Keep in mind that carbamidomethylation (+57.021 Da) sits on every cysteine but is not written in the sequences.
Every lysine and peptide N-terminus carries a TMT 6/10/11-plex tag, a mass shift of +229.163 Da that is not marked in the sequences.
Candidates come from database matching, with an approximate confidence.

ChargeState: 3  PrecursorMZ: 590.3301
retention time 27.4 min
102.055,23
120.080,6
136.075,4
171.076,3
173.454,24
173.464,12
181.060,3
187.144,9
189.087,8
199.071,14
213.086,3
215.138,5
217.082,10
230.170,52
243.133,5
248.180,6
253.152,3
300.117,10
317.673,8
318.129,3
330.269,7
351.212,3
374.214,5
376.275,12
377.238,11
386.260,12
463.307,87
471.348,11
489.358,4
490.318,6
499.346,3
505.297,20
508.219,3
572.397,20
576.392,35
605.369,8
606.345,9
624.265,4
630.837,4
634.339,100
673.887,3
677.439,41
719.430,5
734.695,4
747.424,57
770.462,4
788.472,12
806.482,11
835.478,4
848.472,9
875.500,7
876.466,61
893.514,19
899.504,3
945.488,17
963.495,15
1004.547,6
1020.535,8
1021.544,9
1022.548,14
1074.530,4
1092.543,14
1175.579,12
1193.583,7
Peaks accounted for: y2 (463.307), y3 (576.392), y4 (677.439), y5 (806.482), y6 (893.514), y7 (1022.548), b1 (377.238), b2 (505.297), b3 (634.339), b4 (747.424), b5 (876.466), b6 (963.495), b7 (1092.543), b8 (1193.583), y5-H2O (788.472), y6-H2O (875.500), y7-H2O (1004.547), b6-H2O (945.488), b7-H2O (1074.530), b8-H2O (1175.579), a3 (606.345), a4 (719.430), a5 (848.472), int(TL-CO) (187.144), int(ES-CO) (189.087), int(ES-H2O) (199.071), int(TL) (215.138), int(ES) (217.082), int(EL) (243.133), int(SET-H2O) (300.117), int(SET) (318.129), int(LK) (471.348), int(TLK) (572.397), imm E (102.055), imm F (120.080), tag ion (230.170)
Leading candidate: FQELESETLKS 99%
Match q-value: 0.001; Organism: Homo sapiens; Precursor neutral mass: 1767.968 Da; Residues the ladder does not order: K10-S11

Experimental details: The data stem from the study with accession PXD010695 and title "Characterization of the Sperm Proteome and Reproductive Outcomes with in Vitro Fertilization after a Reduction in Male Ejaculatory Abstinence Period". The sample material stems from Homo sapiens. Sample conditions: material: sperm from semen; clinical group: normal. The protease here was trypsin. Run on Orbitrap Fusion, fragmented with HCD.